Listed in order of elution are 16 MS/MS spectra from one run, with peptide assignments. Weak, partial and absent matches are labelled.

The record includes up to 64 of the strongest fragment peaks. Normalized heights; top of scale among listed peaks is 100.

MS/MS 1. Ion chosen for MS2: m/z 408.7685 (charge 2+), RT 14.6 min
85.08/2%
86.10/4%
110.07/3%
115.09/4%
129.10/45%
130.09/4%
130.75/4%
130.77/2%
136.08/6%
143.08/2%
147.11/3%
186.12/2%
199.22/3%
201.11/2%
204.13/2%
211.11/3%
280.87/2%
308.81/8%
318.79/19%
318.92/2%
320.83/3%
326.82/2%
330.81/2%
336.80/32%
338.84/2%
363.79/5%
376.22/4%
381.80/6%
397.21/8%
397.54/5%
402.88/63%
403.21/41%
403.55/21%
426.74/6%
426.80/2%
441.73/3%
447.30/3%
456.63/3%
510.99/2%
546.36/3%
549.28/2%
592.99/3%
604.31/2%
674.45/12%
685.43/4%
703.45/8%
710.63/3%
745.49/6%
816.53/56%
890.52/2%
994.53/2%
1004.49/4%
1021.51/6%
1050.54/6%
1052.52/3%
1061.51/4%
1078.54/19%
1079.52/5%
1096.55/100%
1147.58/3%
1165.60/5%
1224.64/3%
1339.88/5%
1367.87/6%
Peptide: AAKKAISK (prob. 0.55); alternatively AAKKKASL (prob. 0.05); alternatively none of these (prob. 0.40)
More than one sequence is compatible with the scan.
Explained peaks for the first candidate: 86.10 immonium L/I, 115.09 a2, 129.10 y1-H2O, 130.09 y1-NH3, 143.08 b2, 147.11 y1, 546.36 y5, 674.45 y6, 745.49 y7, 816.53 parent

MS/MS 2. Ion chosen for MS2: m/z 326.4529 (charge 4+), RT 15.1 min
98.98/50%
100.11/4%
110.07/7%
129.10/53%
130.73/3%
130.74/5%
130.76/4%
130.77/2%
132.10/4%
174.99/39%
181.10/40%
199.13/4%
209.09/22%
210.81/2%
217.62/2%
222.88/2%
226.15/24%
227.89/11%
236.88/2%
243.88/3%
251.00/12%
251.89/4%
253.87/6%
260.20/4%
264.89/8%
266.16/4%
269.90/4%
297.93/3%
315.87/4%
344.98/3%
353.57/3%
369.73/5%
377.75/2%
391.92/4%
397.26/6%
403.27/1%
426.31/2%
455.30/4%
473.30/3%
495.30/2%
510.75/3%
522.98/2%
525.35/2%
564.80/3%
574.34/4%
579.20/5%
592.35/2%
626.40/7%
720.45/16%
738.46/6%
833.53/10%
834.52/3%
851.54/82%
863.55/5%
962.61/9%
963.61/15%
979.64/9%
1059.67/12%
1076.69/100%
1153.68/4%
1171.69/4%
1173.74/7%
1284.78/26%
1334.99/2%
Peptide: EPPKPKTKHKL (prob. 0.99)
Elemental formula: C60H103N17O15
Calculated mass: 1301.7820 Da
Cleavages seen: 10 of 10
Organism: Homo sapiens
Explained peaks: 110.07 immonium H, 132.10 y1, 199.13 y3²⁺, 209.09 b2-H2O, 217.62 b4-H2O²⁺, 226.15 int PK, 260.20 y2, 266.16 int KH, 377.75 y6²⁺, 391.92 y10³⁺, 397.26 y3, 455.30 int KPKT, 495.30 int KTKH, 525.35 y4, 592.35 int PKTKH, 626.40 y5, 720.45 int PKTKHK, 833.53 y7-H2O, 834.52 y7-NH3, 851.54 y7, 962.61 y8-NH3, 979.64 y8, 1059.67 y9-NH3, 1076.69 y9, 1153.68 b10-H2O, 1171.69 b10, 1173.74 y10

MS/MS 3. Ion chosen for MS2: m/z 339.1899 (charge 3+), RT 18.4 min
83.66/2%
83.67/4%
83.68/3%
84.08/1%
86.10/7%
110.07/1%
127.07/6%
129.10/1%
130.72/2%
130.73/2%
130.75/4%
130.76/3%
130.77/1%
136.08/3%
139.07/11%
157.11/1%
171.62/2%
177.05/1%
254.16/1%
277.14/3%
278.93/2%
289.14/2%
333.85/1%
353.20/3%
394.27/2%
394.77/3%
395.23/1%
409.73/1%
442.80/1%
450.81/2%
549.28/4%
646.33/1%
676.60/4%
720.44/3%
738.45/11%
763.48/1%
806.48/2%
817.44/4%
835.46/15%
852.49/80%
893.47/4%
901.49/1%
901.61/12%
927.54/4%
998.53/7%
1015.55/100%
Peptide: RRGPPRNY (prob. 0.90)
Elemental formula: C43H70N18O11
Calculated mass: 1014.5471 Da
Cleavages seen: 4 of 7
Explained peaks: 136.08 immonium Y, 157.11 b2²⁺, 353.20 b3-NH3, 549.28 y4, 646.33 y5, 720.44 b6, 817.44 b7-NH3, 1015.55 parent

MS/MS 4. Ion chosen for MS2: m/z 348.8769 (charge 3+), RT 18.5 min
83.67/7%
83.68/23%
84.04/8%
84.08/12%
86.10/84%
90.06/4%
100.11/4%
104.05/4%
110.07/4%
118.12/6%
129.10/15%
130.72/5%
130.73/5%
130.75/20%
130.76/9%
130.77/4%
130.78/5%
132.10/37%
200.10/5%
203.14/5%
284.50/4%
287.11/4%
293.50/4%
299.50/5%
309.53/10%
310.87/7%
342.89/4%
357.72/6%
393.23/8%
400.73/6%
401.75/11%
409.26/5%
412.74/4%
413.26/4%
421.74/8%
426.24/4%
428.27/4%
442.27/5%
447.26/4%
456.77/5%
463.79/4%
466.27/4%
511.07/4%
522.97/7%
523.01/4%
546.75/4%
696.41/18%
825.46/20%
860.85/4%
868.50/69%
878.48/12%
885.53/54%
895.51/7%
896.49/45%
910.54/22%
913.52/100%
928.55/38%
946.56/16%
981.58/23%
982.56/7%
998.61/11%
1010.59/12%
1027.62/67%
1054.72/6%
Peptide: TRKEKAQAL (prob. 0.85); alternatively none of these (prob. 0.15)
Elemental formula: C44H81N15O14
Calculated mass: 1043.6087 Da
Cleavages seen: 3 of 8
Organism: Homo sapiens
Explained peaks: 84.04 immonium E-H2O, 84.08 immonium K-NH3, 86.10 immonium L/I, 132.10 y1, 203.14 y2, 357.72 b6²⁺, 412.74 b7-H2O²⁺, 421.74 b7²⁺, 696.41 b6-H2O, 825.46 b7-NH3, 885.53 a8, 895.51 b8-H2O, 896.49 b8-NH3, 913.52 b8

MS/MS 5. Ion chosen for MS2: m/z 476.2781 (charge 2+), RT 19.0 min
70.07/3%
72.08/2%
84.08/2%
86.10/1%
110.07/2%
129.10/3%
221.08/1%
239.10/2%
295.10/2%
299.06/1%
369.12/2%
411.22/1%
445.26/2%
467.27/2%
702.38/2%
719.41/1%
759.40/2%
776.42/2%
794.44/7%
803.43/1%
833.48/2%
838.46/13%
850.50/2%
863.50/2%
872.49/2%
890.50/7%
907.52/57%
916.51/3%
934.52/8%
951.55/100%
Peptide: TPRARHTL (prob. 0.90)
Elemental formula: C40H70N16O11
Calculated mass: 950.5410 Da
Cleavages seen: 2 of 7
Organism: Homo sapiens
Explained peaks: 70.07 immonium P, 86.10 immonium L/I, 110.07 immonium H, 467.27 parent-H2O²⁺, 702.38 b6-NH3, 719.41 b6, 803.43 b7-NH3, 833.48 y7-NH3, 850.50 y7, 951.55 parent

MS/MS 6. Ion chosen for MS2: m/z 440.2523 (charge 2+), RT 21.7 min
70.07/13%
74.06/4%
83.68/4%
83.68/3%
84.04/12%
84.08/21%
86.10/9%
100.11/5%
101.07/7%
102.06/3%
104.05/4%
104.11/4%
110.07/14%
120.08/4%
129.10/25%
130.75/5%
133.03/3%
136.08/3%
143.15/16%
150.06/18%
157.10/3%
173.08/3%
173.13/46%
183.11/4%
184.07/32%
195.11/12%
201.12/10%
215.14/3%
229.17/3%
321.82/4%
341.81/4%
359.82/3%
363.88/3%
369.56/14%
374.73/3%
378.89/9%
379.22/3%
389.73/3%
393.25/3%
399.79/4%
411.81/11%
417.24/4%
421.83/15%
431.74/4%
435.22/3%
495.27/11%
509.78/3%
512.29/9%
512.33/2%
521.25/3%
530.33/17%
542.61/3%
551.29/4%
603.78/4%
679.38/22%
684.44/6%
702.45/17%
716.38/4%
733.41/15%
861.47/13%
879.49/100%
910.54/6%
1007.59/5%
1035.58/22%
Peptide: TVKKSSVM (prob. 0.98)
Elemental formula: C37H70N10O12S
Calculated mass: 878.4895 Da
Cleavages seen: 4 of 7
Organism: Homo sapiens
Explained peaks: 74.06 a1, 84.08 immonium K-NH3, 104.05 immonium M, 150.06 y1, 173.13 a2, 183.11 b2-H2O, 201.12 b2, 389.73 y7²⁺, 431.74 parent-NH3²⁺, 551.29 y5, 679.38 y6, 879.49 parent

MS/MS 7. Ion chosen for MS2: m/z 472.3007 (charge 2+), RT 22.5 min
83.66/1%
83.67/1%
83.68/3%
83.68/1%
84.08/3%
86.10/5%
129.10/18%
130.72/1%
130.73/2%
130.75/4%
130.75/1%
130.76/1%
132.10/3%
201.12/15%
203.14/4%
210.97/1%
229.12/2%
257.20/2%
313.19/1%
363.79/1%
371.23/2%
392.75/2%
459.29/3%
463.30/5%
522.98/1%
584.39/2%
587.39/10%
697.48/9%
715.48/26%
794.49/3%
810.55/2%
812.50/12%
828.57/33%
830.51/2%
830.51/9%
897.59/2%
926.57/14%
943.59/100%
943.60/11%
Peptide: DLKKKQAL (prob. 0.98)
Elemental formula: C42H78N12O12
Calculated mass: 942.5862 Da
Cleavages seen: 6 of 7
Organism: Homo sapiens
Explained peaks: 84.08 immonium K-NH3, 86.10 immonium L/I, 132.10 y1, 201.12 a2, 203.14 y2, 229.12 b2, 313.19 y3-H2O, 371.23 b6²⁺, 459.29 y4, 463.30 parent-H2O²⁺, 587.39 y5, 715.48 y6, 794.49 b7-H2O, 812.50 b7, 828.57 y7, 943.59 parent

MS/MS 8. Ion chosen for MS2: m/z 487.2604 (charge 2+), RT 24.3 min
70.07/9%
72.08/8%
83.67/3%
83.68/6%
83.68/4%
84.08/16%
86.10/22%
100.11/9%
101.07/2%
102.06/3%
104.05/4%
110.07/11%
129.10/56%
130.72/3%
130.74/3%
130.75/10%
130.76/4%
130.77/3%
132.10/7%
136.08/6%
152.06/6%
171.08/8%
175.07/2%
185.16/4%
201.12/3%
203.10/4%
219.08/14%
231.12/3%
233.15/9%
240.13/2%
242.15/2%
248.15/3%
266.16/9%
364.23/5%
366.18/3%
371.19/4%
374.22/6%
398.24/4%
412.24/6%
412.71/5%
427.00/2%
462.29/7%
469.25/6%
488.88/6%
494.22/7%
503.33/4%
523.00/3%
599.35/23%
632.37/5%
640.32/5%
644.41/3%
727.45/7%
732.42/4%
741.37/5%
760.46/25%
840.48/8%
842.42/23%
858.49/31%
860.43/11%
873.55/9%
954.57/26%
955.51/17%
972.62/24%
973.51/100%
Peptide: DMKHKTTL (prob. 0.99)
Elemental formula: C41H72N12O13S
Calculated mass: 972.5063 Da
Cleavages seen: 7 of 7
Organism: Homo sapiens
Explained peaks: 84.08 immonium K-NH3, 86.10 immonium L/I, 104.05 immonium M, 110.07 immonium H, 132.10 y1, 219.08 a2, 233.15 y2, 364.23 y6²⁺, 371.19 b6²⁺, 412.71 b7-H2O²⁺, 462.29 y4, 494.22 b4-H2O, 599.35 y5, 640.32 b5, 727.45 y6, 741.37 b6, 842.42 b7, 858.49 y7, 973.51 parent

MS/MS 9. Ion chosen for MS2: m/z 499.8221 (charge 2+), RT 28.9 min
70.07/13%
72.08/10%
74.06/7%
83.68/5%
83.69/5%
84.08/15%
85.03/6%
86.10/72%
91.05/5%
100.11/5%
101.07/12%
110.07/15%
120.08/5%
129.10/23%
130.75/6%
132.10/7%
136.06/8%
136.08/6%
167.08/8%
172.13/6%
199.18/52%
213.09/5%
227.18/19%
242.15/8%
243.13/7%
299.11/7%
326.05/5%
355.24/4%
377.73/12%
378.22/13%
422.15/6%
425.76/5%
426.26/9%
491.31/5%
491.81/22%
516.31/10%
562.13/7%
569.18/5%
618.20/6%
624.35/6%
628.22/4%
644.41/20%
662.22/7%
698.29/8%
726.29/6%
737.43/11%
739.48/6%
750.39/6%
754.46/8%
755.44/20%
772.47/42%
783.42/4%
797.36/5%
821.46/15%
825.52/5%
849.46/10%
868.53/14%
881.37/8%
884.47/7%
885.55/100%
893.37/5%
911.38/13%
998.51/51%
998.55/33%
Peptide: ILQKKQQL (prob. 0.95)
Elemental formula: C45H83N13O12
Calculated mass: 997.6284 Da
Cleavages seen: 6 of 7
Organism: Homo sapiens
Explained peaks: 84.08 immonium K-NH3, 86.10 immonium L/I, 101.07 immonium Q, 132.10 y1, 199.18 a2, 227.18 b2, 242.15 y2-H2O, 243.13 y2-NH3, 355.24 b3, 378.22 y6-NH3²⁺, 425.76 b7-NH3²⁺, 491.31 parent-NH3²⁺, 516.31 y4, 644.41 y5, 739.48 b6, 755.44 y6-NH3, 772.47 y6, 868.53 y7-NH3, 885.55 y7

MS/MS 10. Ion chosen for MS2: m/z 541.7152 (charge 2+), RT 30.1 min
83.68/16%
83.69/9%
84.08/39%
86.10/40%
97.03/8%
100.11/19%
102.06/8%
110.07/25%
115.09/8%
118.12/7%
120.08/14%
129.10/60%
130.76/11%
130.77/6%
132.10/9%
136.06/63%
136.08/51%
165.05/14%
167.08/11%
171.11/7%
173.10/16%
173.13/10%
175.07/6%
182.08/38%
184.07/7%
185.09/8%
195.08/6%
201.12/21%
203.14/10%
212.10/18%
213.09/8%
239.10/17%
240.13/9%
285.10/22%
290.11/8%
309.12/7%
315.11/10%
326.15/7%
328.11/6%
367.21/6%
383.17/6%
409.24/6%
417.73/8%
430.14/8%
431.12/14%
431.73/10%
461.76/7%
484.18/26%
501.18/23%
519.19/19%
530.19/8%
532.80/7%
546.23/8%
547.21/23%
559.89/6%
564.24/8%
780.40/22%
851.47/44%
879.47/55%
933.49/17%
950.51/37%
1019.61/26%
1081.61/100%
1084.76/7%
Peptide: QTDCAPNNGY (prob. 0.90)
Elemental formula: C43H63N13O18S
Calculated mass: 1081.4135 Da
Cleavages seen: 3 of 9
Explained peaks: 136.08 immonium Y, 182.08 y1, 212.10 b2-H2O, 213.09 b2-NH3, 239.10 y2, 326.15 int PNN, 328.11 b3-NH3, 383.17 int PNNG, 430.14 b4-H2O, 431.12 b4-NH3, 501.18 b5-H2O, 519.19 b5, 547.21 y5-NH3, 564.24 y5

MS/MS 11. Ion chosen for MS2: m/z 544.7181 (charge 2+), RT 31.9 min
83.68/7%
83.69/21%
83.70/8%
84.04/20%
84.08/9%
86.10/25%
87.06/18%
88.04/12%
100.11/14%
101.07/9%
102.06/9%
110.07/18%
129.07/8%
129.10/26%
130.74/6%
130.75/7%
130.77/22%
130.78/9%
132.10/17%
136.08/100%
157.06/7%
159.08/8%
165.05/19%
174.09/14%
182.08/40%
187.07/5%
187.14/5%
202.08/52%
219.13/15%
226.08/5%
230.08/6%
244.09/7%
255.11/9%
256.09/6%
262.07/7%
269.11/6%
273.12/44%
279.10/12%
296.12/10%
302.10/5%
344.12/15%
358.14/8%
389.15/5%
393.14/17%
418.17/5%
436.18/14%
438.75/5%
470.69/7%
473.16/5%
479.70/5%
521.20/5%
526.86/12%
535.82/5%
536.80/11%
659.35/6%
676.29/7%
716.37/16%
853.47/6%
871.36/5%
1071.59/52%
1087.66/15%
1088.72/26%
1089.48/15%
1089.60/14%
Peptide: NSAYGGDQNY (prob. 0.99)
Elemental formula: C45H61N13O19
Calculated mass: 1087.4207 Da
Cleavages seen: 5 of 9
Organism: Homo sapiens
Explained peaks: 84.04 immonium Q-NH3, 87.06 a1, 88.04 immonium D, 101.07 immonium Q, 136.08 immonium Y, 174.09 a2, 182.08 y1, 202.08 b2, 230.08 int GGD, 255.11 b3-H2O, 256.09 b3-NH3, 273.12 b3, 279.10 y2-NH3, 296.12 y2, 358.14 int DQN, 393.14 int YGGD, 418.17 b4-H2O, 436.18 b4, 521.20 y4-H2O

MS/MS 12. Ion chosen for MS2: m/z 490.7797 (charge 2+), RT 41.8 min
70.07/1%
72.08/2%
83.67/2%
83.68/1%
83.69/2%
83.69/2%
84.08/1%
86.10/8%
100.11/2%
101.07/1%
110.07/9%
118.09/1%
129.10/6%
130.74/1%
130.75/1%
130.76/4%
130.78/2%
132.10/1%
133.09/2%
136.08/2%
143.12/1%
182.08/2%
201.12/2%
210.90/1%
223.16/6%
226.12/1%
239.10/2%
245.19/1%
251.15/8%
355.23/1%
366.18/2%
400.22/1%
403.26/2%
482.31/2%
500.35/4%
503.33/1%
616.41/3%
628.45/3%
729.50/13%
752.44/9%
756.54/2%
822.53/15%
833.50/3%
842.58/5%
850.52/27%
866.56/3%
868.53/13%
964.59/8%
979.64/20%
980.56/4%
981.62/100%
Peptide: DLHLKGQAV (prob. 0.50); alternatively none of these (prob. 0.50)
Explained peaks: 72.08 immonium V, 84.08 immonium K-NH3, 86.10 immonium L/I, 101.07 immonium Q, 110.07 immonium H, 118.09 y1, 201.12 a2, 366.18 b3, 752.44 y7, 980.56 parent

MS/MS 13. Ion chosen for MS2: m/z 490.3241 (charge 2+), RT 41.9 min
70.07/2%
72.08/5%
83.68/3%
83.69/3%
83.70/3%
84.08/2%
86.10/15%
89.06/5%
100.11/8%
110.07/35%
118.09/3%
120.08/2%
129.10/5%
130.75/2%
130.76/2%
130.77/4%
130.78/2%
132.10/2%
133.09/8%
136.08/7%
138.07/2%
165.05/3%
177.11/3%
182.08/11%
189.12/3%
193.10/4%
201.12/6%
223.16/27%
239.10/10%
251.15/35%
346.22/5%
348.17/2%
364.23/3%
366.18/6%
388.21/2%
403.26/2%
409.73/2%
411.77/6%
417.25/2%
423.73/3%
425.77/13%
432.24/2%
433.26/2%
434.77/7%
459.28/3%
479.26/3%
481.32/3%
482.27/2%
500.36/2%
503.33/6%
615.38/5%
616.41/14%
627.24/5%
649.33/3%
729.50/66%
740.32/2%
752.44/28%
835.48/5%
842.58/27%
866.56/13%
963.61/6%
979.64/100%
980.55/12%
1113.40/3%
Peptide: HLLIKRSL (prob. 0.99)
Elemental formula: C45H82N14O10
Calculated mass: 978.6338 Da
Cleavages seen: 5 of 7
Organism: Homo sapiens
Explained peaks: 84.08 immonium K-NH3, 86.10 immonium L/I, 110.07 immonium H, 132.10 y1, 201.12 y2-H2O, 223.16 a2, 251.15 b2, 346.22 b3-H2O, 364.23 b3, 481.32 parent-H2O²⁺, 503.33 y4, 616.41 y5, 729.50 y6, 842.58 y7, 979.64 parent
Probably mixed in: DLHLKGQAV, charge 2, m/z 490.78; its peaks: 118.09 y1, 189.12 y2, 366.18 b3, 479.26 b4, 615.38 y6, 752.44 y7

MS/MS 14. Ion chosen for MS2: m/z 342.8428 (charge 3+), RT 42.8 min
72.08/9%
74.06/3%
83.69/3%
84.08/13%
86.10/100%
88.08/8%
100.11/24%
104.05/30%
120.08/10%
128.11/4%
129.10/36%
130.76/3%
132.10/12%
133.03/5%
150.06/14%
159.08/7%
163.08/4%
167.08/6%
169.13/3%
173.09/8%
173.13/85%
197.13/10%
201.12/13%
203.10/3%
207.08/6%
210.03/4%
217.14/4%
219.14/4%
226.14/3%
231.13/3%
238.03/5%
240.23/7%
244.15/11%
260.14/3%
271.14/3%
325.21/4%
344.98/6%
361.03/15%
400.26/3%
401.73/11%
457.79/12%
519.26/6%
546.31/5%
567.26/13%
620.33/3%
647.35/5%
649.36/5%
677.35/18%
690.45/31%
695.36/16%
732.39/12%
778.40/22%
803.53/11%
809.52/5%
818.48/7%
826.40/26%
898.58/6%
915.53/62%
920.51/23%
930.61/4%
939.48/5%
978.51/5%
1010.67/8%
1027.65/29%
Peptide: SIMKKTMGM (prob. 0.99)
Elemental formula: C42H79N11O12S3
Calculated mass: 1025.5072 Da
Cleavages seen: 6 of 8
Organism: Homo sapiens
Explained peaks: 74.06 immonium T, 84.08 immonium K-NH3, 86.10 immonium L/I, 104.05 immonium M, 150.06 y1, 173.13 a2, 201.12 b2, 207.08 y2, 567.26 y5, 677.35 y6-H2O, 695.36 y6, 826.40 y7, 939.48 y8

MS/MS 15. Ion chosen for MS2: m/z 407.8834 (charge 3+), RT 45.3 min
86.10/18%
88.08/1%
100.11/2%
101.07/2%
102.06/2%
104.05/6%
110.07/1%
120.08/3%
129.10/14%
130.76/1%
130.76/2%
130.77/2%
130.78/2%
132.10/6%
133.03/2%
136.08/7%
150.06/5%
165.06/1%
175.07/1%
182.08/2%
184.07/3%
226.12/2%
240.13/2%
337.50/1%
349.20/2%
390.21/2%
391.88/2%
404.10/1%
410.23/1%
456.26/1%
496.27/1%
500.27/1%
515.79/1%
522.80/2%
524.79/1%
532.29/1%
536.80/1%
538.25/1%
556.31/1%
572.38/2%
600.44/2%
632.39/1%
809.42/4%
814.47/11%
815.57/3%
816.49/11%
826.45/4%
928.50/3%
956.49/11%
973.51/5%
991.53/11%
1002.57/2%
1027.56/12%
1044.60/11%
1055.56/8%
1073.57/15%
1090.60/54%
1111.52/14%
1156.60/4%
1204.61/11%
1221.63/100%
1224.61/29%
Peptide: MPRRREFVM (prob. 0.99)
Elemental formula: C52H88N18O12S2
Calculated mass: 1220.6271 Da
Cleavages seen: 5 of 8
Organism: Homo sapiens
Explained peaks: 102.06 immonium E, 104.05 immonium M, 120.08 immonium F, 150.06 y1, 349.20 b5²⁺, 532.29 int REFV, 536.80 b8²⁺, 809.42 b6-NH3, 826.45 b6, 956.49 b7-NH3, 973.51 b7, 1055.56 b8-NH3, 1073.57 y8-NH3, 1090.60 y8, 1221.63 parent

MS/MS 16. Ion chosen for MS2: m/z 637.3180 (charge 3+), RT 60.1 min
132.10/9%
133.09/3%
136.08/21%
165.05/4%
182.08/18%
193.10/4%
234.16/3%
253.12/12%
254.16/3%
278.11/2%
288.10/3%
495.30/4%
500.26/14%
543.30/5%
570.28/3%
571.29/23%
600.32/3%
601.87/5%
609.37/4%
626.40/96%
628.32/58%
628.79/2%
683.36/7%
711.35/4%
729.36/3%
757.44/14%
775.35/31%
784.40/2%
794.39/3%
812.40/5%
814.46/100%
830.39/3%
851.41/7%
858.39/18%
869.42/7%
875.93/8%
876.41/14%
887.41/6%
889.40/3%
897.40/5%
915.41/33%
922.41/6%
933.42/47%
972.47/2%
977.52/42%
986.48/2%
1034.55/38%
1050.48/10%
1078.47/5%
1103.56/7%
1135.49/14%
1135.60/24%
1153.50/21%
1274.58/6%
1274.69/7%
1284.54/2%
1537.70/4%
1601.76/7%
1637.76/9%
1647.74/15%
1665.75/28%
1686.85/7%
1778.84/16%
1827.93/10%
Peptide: RGASQAGM(ox)TGYGMPRQIL (prob. 0.99)
Elemental formula: C79H132N26O25S2
Calculated mass: 1908.9298 Da
Cleavages seen: 12 of 17
Organism: Homo sapiens
Explained peaks: 132.10 y1, 136.08 immonium Y, 254.16 int PR, 278.11 int GYG, 495.30 int PRQI, 500.26 b5, 543.30 a6, 571.29 b6, 600.32 a7, 609.37 y5-NH3, 626.40 y5, 628.32 b7, 711.35 b8-CH4SO, 757.44 y6, 775.35 b8, 812.40 b9-CH4SO, 814.46 y7, 858.39 b9-H2O, 869.42 b10-CH4SO, 915.41 b10-H2O, 933.42 b10, 977.52 y8, 1034.55 y9, 1078.47 b11-H2O, 1135.49 b12-H2O, 1135.60 y10, 1153.50 b12, 1284.54 b13, 1537.70 b15, 1601.76 b16-CH4SO, 1637.76 a16, 1647.74 b16-H2O, 1665.75 b16, 1778.84 b17

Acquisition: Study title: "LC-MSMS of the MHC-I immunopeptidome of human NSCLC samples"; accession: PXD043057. The sample comes from Homo sapiens. Proteogenomic study of the MHC class I immunopeptidome of primary non-small cell lung cancer tumors, using sample-specific RNA-seq databases to identify MHC I-associated peptides and classify them as mutated or unmutated tumor antigens. All runs are tumor samples from individual patients, some injected twice, with no treatment or control groups. Sample conditions: material: lung tumor tissue; clinical group: non-small cell lung carcinoma; extract: MHC class I immunoprecipitation (W6/32), eluted peptides. Enzyme field: none; sample not digested. Which instrument? orbitrap.